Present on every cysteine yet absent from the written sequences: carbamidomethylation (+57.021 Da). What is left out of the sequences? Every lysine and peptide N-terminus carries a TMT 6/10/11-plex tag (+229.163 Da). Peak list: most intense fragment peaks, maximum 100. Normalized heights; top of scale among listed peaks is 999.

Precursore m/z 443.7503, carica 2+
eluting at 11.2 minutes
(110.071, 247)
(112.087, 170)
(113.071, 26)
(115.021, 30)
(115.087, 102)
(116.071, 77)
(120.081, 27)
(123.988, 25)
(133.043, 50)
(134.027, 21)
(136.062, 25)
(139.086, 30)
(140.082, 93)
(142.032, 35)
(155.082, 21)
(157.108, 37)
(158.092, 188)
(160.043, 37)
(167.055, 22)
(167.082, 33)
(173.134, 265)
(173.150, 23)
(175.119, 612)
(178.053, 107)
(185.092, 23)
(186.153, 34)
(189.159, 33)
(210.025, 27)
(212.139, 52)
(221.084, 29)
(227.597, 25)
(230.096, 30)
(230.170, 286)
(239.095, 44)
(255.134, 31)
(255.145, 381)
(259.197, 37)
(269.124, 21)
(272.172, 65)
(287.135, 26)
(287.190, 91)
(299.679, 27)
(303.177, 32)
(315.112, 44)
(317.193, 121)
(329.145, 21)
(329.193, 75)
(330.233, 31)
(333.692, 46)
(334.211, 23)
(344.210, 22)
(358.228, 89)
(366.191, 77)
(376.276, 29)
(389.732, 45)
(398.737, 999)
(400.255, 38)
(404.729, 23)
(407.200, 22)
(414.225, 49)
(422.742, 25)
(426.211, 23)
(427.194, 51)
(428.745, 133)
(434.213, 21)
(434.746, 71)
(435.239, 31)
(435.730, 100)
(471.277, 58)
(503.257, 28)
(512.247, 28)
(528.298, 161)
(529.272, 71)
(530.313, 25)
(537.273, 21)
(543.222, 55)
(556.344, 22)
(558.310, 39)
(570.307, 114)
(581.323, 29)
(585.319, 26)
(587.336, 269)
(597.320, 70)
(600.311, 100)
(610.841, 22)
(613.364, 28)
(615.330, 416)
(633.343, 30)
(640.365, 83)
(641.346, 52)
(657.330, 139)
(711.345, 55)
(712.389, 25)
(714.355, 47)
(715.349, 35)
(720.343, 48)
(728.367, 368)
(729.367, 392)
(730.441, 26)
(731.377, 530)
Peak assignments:
ion	m/z
imm R-NH3	112.087
y1-H2O+	157.108
y1-NH3+	158.092
y1+	175.119
intact tag	230.170
y2-NH3+	255.145
a1+	259.197
y2+	272.172
b1+	287.190
internal PSGS	329.145
p-H2O++	434.746
p-NH3++	435.239
b3+	471.277
y5+	503.257
b4+	528.298
a5+	587.336
b5-H2O+	597.320
y6+	600.311
b5+	615.330
b6+	712.389
Hits:
#1 GPSGSPR: 0.95
Modified residues: only the fixed ones; Calculated mass: 885.4871 Da; Mass error: -1.2 ppm; Matched intensity: 34%; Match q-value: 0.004; Species: Mus musculus; Residues whose order the peaks leave open: none

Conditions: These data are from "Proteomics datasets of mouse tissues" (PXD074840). Material from Mus musculus was analysed. Recorded for this sample: strain: C57BL/6N; sex: male and female mixed in TMT set. Protease for the digest: trypsin. Fragmentation by HCD; spectra measured on Orbitrap Exploris 240.